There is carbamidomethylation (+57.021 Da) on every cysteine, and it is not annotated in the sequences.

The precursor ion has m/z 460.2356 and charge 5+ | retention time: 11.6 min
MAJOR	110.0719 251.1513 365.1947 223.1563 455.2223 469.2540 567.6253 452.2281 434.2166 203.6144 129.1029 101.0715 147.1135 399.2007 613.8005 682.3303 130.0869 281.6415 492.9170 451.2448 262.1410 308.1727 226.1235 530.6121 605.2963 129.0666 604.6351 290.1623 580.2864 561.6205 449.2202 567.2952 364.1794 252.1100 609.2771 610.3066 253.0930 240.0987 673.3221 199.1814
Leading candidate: HLGGSQQLLHNKQEGRDHDK - high
Modifications: none | Formula: C95H153N35O32 | Theoretical neutral mass: 2296.1421 Da | Precursor mass error: -0.2 ppm | Cleavages seen: 13 of 19 | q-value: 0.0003 | Measured neutral mass: 2296.142 Da
Ion assignments:
m/z 110.07: immonium H
m/z 251.15: b2
m/z 365.19: b4
m/z 223.16: a2
m/z 455.22: y11+++
m/z 452.23: b5
m/z 434.22: b5-H2O
m/z 129.10: y1-H2O
m/z 101.07: immonium Q
m/z 147.11: y1
m/z 399.20: y3
m/z 613.80: y10++
m/z 682.33: y11++
m/z 130.09: y1-NH3
m/z 281.64: b6-H2O++
m/z 492.92: y12+++
m/z 262.14: y2
m/z 308.17: b3
m/z 530.61: y13+++
m/z 290.16: b3-H2O
m/z 580.29: b6
m/z 364.18: y6++
m/z 252.11: int. HN
m/z 253.09: int. DH
m/z 673.32: y11-H2O++

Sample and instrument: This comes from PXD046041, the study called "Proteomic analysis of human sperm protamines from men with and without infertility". Species: Homo sapiens. Recorded for this sample: material: sperm; extract: acid-extracted protamines, gel bands of protamine 1 and 2. Protease used: trypsin. Mass spectrometer used: Orbitrap Fusion Lumos.